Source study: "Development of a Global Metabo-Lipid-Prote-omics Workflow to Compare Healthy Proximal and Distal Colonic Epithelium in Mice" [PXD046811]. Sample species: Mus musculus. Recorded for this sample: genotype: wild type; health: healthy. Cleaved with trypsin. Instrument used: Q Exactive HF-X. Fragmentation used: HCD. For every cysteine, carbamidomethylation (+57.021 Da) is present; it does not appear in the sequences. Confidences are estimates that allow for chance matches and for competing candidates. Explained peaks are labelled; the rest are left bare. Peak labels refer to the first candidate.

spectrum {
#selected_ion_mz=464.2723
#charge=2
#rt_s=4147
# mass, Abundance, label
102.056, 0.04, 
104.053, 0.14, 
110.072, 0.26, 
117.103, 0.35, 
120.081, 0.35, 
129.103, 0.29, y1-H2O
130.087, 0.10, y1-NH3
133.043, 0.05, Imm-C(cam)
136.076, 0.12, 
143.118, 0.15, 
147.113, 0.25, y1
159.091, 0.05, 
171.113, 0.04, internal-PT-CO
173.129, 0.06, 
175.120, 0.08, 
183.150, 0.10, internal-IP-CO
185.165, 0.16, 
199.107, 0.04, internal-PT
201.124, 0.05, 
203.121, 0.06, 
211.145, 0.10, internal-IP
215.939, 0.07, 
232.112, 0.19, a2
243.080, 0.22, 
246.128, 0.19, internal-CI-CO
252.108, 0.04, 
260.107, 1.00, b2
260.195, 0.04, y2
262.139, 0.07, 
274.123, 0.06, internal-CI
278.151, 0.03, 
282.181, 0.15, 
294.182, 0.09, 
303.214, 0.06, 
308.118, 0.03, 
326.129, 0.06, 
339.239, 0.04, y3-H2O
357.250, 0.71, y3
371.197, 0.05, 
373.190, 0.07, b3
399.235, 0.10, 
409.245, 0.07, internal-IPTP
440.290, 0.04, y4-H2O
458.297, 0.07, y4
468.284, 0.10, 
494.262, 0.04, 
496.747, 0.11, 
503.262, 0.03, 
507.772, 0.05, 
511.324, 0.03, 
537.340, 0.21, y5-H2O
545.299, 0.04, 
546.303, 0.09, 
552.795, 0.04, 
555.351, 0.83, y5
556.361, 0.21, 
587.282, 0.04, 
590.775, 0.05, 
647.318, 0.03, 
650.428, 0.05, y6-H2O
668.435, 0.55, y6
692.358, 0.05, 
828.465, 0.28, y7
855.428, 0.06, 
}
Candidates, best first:
- VCIPTPLK: 0.99
Modified residues: only the fixed ones; Elemental formula: C42H74N10O11S; Cleavages seen: 7 of 7; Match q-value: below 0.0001